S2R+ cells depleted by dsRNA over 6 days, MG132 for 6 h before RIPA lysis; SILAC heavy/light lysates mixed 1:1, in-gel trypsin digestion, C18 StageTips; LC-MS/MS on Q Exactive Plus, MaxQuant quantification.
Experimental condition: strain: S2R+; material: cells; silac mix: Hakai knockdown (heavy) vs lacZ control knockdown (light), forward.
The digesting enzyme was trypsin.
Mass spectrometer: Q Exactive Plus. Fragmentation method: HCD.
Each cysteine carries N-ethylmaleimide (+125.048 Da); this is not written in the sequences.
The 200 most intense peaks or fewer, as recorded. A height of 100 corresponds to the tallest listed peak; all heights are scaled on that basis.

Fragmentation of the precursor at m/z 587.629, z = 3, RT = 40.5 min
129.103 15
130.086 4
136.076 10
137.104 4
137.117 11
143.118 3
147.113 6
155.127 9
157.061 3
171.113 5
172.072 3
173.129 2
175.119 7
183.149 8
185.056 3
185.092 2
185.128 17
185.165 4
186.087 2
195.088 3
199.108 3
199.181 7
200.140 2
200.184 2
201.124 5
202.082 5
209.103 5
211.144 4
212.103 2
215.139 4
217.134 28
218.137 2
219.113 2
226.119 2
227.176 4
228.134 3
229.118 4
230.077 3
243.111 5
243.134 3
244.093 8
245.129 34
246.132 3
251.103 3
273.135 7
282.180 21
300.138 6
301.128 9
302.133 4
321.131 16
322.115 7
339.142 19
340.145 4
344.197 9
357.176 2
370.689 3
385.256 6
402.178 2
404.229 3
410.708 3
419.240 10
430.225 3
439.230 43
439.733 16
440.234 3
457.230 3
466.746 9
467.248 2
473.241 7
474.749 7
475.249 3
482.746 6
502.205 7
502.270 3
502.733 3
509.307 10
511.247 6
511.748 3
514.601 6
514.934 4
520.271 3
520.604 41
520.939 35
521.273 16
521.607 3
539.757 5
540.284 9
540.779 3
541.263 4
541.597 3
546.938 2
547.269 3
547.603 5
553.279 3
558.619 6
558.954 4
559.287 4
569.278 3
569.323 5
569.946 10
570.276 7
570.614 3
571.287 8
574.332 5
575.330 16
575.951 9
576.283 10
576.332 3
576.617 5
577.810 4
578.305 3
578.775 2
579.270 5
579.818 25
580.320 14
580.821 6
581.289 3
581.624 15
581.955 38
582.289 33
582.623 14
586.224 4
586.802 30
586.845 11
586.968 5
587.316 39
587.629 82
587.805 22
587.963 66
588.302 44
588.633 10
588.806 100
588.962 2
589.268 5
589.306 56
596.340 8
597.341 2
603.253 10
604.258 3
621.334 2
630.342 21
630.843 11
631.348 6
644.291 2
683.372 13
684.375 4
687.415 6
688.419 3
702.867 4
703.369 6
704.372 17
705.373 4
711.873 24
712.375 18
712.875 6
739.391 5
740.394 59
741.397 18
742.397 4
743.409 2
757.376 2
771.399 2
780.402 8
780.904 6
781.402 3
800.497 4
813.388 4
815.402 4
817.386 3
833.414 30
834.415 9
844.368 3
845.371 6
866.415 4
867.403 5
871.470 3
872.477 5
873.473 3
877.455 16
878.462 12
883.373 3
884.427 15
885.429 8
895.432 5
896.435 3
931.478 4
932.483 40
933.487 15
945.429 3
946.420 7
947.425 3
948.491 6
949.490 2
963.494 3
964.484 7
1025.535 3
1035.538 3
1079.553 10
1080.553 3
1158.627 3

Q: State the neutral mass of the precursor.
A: First m/z − 1.00728, then × 3: 1759.865 Da.

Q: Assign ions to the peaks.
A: 136.08 is Imm-Y, 171.11 is internal TP-CO, 183.15 is internal PL-CO, 185.06 is b2-NH3, 185.09 is internal SP, 185.13 is y1, 195.09 is internal HG, 199.11 is internal TP, 200.14 is internal LN-CO, 202.08 is b2, 209.10 is internal AH, 211.14 is internal PL, 228.13 is internal LN, 273.14 is internal HY-CO, 282.18 is internal PLA, 301.13 is internal HY, 302.13 is internal HY isotope, 321.13 is b3-H2O, 322.12 is b3-NH3, 339.14 is b3, 340.15 is b3 isotope, 402.18 is internal HYT, 419.24 is internal PLAH, 430.23 is y8-H2O 2+, 439.23 is y8 2+, 439.73 is y8 2+ isotope, 440.23 is y8 2+ 2nd isotope, 474.75 is y9 2+, 475.25 is y9 2+ isotope, 502.21 is b4, 502.73 is b9-NH3 2+, 509.31 is y4, 511.25 is b9 2+, 511.75 is b9 2+ isotope, 520.60 is y14 3+, 520.94 is y14 3+ isotope, 521.27 is y14 3+ 2nd isotope, 521.61 is y14 3+ 3rd isotope, 539.76 is b10 2+, 558.62 is y15 3+, 558.95 is y15 3+ isotope, 559.29 is y15 3+ 2nd isotope, 579.82 is y11 2+, 580.32 is y11 2+ isotope, 580.82 is y11 2+ 2nd isotope, 581.62 is precursor-H2O 3+, 581.96 is precursor-NH3 3+, 582.29 is precursor-NH3 3+ isotope, 582.62 is precursor-NH3 3+ 2nd isotope, 587.63 is precursor 3+, 587.96 is precursor 3+ isotope, 588.30 is precursor 3+ 2nd isotope, 588.63 is precursor 3+ 3rd isotope, 596.34 is y5, 597.34 is y5 isotope, 603.25 is b5, 604.26 is b5 isotope, 621.33 is y12-H2O 2+, 630.34 is y12 2+, 630.84 is y12 2+ isotope, 631.35 is y12 2+ 2nd isotope, 683.37 is y6, 684.38 is y6 isotope, 702.87 is y13-H2O 2+, 703.37 is y13-H2O 2+ isotope, 711.87 is y13 2+, 712.38 is y13 2+ isotope, 712.88 is y13 2+ 2nd isotope, 740.39 is y7, 741.40 is y7 isotope, 742.40 is y7 2nd isotope, 771.40 is y14-H2O 2+, 780.40 is y14 2+, 780.90 is y14 2+ isotope, 781.40 is y14 2+ 2nd isotope, 813.39 is b7, 866.42 is b8-H2O, 867.40 is b8-NH3, 877.46 is y8, 878.46 is y8 isotope, 884.43 is b8, 885.43 is b8 isotope, 948.49 is y9, 949.49 is y9 isotope, 1158.63 is y11

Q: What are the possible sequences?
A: SNHYTPLAHGSSPLNR(+10.01)
P(correct): 99%
Not ruled out: none